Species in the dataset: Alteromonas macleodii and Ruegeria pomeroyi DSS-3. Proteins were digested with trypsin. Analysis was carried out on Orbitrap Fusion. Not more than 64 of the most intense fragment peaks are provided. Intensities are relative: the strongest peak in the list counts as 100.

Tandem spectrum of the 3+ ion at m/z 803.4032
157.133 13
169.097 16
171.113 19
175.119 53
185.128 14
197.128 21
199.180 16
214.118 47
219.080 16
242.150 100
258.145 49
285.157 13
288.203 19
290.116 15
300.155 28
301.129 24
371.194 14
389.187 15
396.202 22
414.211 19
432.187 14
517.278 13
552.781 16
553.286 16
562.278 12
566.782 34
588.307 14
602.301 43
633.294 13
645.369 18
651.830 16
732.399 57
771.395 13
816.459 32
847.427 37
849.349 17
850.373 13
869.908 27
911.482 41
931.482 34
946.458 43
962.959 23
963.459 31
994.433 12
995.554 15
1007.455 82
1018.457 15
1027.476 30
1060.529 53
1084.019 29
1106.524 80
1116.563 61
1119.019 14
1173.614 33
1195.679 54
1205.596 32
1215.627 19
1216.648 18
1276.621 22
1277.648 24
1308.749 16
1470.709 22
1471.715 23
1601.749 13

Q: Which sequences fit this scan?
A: GALLESVHMGHAVVC[Carbamidomethyl]DSSGQVVR (prob. 90%)

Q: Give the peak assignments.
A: 157.133 [int(AL-28)] | 171.113 [int(AV)] | 175.119 [y_1] | 185.128 [int(AL)] | 242.150 [b_3] | 285.157 [int(GQV)] | 566.782 [b_11^2+] | 602.301 [b_12^2+] | 645.369 [y_6] | 651.830 [b_13^2+] | 732.399 [y_7] | 847.427 [y_8] | 869.908 [y_16^2+] | 962.959 [y_18^2+] | 963.459 [y_18^2+ iso1] | 1007.455 [y_9] | 1018.457 [b_20^2+] | 1027.476 [y_19^2+] | 1084.019 [y_20^2+] | 1106.524 [y_10] | 1205.596 [y_11] | 1276.621 [y_12] | 1470.709 [y_14] | 1471.715 [y_14 iso1] | 1601.749 [y_15]
Apparently also in the isolation window: SGIMVGLGETEQQVR, 2+, precursor 802.41. Ions: 258.145 [b_3] | 389.187 [b_4] | 946.458 [y_8] | 1116.563 [y_10] | 1215.627 [y_11]